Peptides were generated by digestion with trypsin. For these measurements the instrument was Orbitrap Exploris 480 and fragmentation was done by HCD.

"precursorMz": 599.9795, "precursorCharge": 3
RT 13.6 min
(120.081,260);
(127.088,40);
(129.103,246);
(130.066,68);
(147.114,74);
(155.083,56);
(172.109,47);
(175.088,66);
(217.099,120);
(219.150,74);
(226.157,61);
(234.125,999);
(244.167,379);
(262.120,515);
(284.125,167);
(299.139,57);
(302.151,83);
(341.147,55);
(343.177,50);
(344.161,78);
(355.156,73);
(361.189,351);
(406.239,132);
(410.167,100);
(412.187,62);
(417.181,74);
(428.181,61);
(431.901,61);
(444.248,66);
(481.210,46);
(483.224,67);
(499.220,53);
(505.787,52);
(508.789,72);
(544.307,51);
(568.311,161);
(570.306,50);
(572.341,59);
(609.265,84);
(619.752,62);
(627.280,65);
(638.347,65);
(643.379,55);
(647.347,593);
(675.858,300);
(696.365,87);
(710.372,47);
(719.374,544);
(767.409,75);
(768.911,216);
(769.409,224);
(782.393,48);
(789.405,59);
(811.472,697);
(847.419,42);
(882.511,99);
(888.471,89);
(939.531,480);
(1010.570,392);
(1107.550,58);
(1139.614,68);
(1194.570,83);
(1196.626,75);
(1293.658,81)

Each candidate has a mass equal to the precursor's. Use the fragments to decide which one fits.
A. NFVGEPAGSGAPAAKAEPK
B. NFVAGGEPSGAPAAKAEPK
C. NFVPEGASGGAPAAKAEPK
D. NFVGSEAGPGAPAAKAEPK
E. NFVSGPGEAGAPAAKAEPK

E, which is NFVSGPGEAGAPAAKAEPK.

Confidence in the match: 99%
What each peak is: 147.114 (y1) | 244.167 (y2) | 444.248 (y4) | 572.341 (y5) | 643.379 (y6) | 811.472 (y8) | 406.239 (y8²⁺) | 882.511 (y9) | 939.531 (y10) | 1010.570 (y11) | 505.787 (y11²⁺) | 1139.614 (y12) | 570.306 (y12²⁺) | 1196.626 (y13) | 647.347 (y14²⁺) | 675.858 (y15²⁺) | 719.374 (y16²⁺) | 768.911 (y17²⁺) | 262.120 (b2) | 361.189 (b3) | 129.103 (y1-H2O) | 226.157 (y2-H2O) | 638.347 (y14-H2O²⁺) | 710.372 (y16-H2O²⁺) | 343.177 (b3-H2O) | 344.161 (b3-NH3) | 234.125 (a2) | 127.088 (int. GP-CO) | 155.083 (int. GP) | 284.125 (int. PGE) | 299.139 (int. SGPG) | 341.147 (int. GPGE) | 412.187 (int. PGEAG) | 483.224 (int. PGEAGA) | 568.311 (int. PAAKAE) | 120.081 (imm. F) | 769.409 (y17²⁺ iso1)